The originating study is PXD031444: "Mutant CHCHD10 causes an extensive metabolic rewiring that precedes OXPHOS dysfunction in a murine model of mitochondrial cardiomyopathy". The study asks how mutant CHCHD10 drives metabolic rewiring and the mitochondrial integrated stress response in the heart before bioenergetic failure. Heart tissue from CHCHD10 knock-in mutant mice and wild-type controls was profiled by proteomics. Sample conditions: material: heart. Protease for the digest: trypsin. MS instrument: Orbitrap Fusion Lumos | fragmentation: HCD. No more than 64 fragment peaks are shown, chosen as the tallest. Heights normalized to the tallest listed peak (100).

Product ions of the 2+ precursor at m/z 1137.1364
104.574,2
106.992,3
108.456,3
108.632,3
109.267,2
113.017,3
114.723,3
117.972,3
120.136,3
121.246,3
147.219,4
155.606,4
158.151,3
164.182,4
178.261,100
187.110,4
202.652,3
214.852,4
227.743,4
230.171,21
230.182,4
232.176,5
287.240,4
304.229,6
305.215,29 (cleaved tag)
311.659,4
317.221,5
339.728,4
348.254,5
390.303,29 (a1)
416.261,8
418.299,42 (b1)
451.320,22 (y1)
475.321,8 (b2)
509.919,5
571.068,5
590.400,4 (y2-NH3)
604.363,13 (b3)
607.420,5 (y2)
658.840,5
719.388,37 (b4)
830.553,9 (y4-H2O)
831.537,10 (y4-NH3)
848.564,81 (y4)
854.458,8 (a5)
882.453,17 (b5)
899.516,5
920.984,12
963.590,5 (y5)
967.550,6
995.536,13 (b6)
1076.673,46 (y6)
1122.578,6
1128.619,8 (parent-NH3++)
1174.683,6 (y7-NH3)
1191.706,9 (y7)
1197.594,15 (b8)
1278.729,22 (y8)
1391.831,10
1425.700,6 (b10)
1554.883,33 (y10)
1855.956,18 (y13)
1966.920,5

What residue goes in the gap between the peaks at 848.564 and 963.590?
It works out to 115.026, which fits aspartate (D) (residue mass 115.027).

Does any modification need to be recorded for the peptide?
Yes, the peptide has a TMTpro tag on the N-terminus and a TMTpro tag on K14.

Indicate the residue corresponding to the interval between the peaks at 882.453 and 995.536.
The observed gap, 113.083, agrees with the residue mass of leucine or isoleucine (L/I), 113.084.

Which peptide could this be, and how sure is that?
#1 [TMTpro]-IGEDYISDLDQLRK[TMTpro] [near certain, 99%]

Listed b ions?
b1, b2, b3, b4, b5, b6, b8 and b10.